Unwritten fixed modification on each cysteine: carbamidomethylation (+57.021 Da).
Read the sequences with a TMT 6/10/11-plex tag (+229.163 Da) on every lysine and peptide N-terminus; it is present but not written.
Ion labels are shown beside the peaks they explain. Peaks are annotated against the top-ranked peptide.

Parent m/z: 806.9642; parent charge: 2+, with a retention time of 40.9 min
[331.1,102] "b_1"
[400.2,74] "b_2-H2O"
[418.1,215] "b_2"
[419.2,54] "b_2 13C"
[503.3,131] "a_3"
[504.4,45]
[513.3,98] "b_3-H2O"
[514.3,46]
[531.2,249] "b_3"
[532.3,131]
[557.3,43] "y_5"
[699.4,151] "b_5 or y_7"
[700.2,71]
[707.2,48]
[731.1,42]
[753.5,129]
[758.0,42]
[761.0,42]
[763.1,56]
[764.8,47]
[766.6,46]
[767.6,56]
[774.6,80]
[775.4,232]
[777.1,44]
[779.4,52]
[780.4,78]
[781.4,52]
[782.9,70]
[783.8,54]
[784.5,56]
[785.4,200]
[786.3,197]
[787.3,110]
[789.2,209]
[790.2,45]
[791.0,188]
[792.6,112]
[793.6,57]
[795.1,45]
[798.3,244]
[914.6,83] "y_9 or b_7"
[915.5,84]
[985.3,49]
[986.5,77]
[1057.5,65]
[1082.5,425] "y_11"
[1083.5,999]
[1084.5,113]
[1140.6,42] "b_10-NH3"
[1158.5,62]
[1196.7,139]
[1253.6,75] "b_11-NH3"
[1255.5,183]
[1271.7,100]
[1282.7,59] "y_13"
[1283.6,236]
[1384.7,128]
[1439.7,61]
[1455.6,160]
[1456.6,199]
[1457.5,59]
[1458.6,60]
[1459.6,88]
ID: TSLPAQSAATLPAR (99%)
PTMs: only the fixed ones
Mass error: -0.5 ppm
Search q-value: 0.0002
Precursor neutral mass: 1611.914 Da
Residues whose order the peaks leave open: P4-A9, T10-R14

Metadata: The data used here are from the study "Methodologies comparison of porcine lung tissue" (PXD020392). The sample under study is from Sus scrofa domesticus. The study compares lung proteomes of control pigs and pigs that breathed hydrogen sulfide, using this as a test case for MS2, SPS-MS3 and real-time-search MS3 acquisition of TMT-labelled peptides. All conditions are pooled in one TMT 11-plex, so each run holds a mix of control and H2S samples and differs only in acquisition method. Recorded for this sample: material: lung tissue; tmt mix: control and hydrogen sulfide inhalation lung samples; fraction: fraction 4. The digesting enzyme was trypsin. The spectra come from Orbitrap Fusion Lumos, and fragmentation was by CID. Expect fragment mass errors of up to 0.5 m/z.